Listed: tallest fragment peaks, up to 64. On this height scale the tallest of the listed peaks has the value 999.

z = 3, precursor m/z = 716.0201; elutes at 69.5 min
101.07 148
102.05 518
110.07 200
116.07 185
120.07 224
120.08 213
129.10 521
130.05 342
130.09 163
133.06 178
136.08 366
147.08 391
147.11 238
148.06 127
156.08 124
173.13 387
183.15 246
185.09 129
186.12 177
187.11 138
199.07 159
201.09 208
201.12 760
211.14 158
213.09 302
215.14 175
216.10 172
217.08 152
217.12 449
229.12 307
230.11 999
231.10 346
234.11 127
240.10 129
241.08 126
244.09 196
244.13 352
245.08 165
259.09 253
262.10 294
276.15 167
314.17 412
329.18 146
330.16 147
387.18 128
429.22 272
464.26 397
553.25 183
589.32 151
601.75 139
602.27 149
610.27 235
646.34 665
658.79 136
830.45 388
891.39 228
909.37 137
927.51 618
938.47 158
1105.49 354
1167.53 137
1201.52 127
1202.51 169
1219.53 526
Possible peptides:
  KYHPDSYVDNPLAGLAEEK (99%)
Chemical formula: C96H144N24O32
Theoretical neutral mass: 2145.0378 Da
Bonds covered: 9 of 18
Precursor neutral mass: 2145.038 Da
Order not fixed by the main ion series: K1-H3, P4-Y7, V8-D9, L12-A13, L15-E17
Interpreted peaks: y6 646.34, y9 927.51, b10 1219.53, y1-H2O 129.10, imm. E 102.05, internal LAE 314.17, y9^2 464.26, y8 830.45, imm. Y 136.08, b9 1105.49, internal EE-CO 231.10, internal PD 213.09, b3 429.22, internal EE 259.09, internal PL-CO 183.15, y1 147.11, b10^2 610.27, b7 891.39, internal AE 201.09, imm. H 110.07, b9^2 553.25, b10-NH3 1202.51, y2 276.15, y1-NH3 130.09, internal PL 211.14, y5 589.32, b10-NH3^2 601.75, b11^2 658.79, internal PD-CO 185.09, y3-H2O 387.18, b10-H2O 1201.52, internal EE-H2O 241.08

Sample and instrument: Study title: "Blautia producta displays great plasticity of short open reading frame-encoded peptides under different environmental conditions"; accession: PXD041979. Sample source (organism): Blautia producta ATCC 27340 = DSM 2950. Conditions of this sample: strain: DSM 2950; genome: CP039126; material: cells; time: exponential phase; medium: YCFA; extract: low-molecular-weight fraction, basic depletion (ACN/TEAB). Protein digestion was performed with trypsin. Ion dissociation was performed by HCD.